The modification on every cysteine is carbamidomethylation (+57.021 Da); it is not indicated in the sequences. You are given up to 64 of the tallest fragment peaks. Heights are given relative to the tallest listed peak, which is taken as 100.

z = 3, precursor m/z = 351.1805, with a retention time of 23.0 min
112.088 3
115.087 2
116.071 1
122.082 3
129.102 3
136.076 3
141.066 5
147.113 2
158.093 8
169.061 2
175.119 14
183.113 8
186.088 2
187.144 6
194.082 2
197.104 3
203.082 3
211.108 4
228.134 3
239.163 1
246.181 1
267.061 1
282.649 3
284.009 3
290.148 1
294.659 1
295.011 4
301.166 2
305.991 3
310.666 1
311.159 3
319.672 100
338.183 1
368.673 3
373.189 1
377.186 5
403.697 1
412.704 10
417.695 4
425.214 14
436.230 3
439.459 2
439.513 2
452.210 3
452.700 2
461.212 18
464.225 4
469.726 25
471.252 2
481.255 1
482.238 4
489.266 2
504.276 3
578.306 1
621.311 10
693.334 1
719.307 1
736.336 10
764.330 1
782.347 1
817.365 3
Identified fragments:
y1 +R 175.119
y2 +Y 338.183
y3 +S 425.214
y5 2+ +GR 319.672
y6 2+ +D 377.186
y7 2+ +A 412.704
y8 2+ +N 469.726
b2 +LN 228.134
y1-NH3 158.093
y4-NH3 2+ 282.649
y5-NH3 621.311
y5-H2O 2+ 310.666
y5-NH3 2+ 311.159
y6-NH3 736.336
y6-NH3 2+ 368.673
y7-H2O 2+ 403.697
y8-NH3 2+ 461.212
b2-NH3 211.108
internal-NA 186.088
internal-GRSY 464.225
imm. R-NH3 112.088
imm. Y 136.076
Proposed sequence: LNADGRSYR
Confidence: 99%
Also possible: none
Mods: none
Explained intensity: 73%
Bond coverage: 7 of 8
Protein match: DnaJ homolog subfamily B member 4 (DNAJB4, Q9UDY4)
Position in protein: 186-194
Species: Homo sapiens
Order taken from the database: G5-R6

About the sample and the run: organism=Homo sapiens. Peptides were generated by digestion with trypsin. MS/MS fragmentation: HCD.